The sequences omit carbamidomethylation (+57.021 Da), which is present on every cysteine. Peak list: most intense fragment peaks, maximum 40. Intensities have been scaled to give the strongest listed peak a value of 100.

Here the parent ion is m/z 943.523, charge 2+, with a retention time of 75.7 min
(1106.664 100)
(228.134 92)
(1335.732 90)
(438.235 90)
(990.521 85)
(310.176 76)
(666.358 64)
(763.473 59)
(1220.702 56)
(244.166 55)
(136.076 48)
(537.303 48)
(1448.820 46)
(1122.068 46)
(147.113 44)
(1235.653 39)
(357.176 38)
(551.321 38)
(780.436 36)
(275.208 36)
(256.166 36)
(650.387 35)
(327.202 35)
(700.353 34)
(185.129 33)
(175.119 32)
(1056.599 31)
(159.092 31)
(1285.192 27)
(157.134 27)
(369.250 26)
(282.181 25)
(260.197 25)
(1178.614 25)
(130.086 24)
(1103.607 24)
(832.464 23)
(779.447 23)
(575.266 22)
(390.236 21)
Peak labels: 147.113 y1 +K | 275.208 y2 +K | 390.236 y3 +D | 537.303 y4 +F | 650.387 y5 +L | 763.473 y6 +L | 1106.664 y9 +PFV | 1220.702 y10 +N | 1335.732 y11 +D | 1448.820 y12 +L | 310.176 b3 +[Gln->pyro-Glu]-QVV | 438.235 b4 +Q | 551.321 b5 +L | 130.086 y1-NH3 | 282.181 a3 | 228.134 VQ internal | 327.202 VVQ internal | 357.176 QLD internal
Candidate: [Gln->pyro-Glu]-QVVQLDNPFVLLFDKK, firm, 99%
Elemental formula: C90H140N20O24
Explained intensity: 55%
Bonds covered: 11 of 15

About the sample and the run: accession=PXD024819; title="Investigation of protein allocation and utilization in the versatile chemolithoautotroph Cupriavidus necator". Taxon: Cupriavidus necator H16. Experimental condition: strain: H16 (DSM 428); genome: GCA_000009285.2; material: whole cells; setting: chemostat steady state; medium: minimal medium, ammonium limitation (fructose carbon source); dilution rate: 0.20 per hour. Enzyme used for proteolysis: trypsin. The fragmentation method was HCD, and the measurements were made on Q Exactive HF.